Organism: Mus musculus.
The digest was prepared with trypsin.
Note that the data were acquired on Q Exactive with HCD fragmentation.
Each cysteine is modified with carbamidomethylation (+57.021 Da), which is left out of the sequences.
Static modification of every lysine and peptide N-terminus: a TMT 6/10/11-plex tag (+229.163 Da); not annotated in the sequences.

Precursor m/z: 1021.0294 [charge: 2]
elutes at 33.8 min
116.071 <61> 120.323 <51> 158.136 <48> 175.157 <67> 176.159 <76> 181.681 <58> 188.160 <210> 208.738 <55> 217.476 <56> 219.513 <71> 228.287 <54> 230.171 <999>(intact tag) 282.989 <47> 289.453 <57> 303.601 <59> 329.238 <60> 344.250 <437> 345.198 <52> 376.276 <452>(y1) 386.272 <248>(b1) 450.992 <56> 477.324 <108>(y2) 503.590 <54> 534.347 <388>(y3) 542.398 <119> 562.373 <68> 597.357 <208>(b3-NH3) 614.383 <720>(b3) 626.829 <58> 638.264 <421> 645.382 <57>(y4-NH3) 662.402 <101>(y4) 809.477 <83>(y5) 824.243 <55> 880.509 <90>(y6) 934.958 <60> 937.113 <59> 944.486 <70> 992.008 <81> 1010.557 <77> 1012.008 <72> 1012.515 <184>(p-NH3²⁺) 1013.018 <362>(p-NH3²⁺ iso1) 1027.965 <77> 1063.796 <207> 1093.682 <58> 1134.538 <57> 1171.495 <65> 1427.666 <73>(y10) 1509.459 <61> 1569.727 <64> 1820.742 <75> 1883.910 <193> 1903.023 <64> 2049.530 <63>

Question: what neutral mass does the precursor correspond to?
2040.044 Da. Working: subtract the proton mass 1.00728 from the m/z, then multiply by 2.

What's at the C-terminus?
K, lysine.

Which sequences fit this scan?
RLDECEEAFQGTK (confident)

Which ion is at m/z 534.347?
Ion y3 is the peak at m/z 534.347: the last 3 residues (GTK), charge 1+.

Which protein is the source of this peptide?
Proteasome activator complex subunit 3 (Psme3, P61290), residues 88 to 100.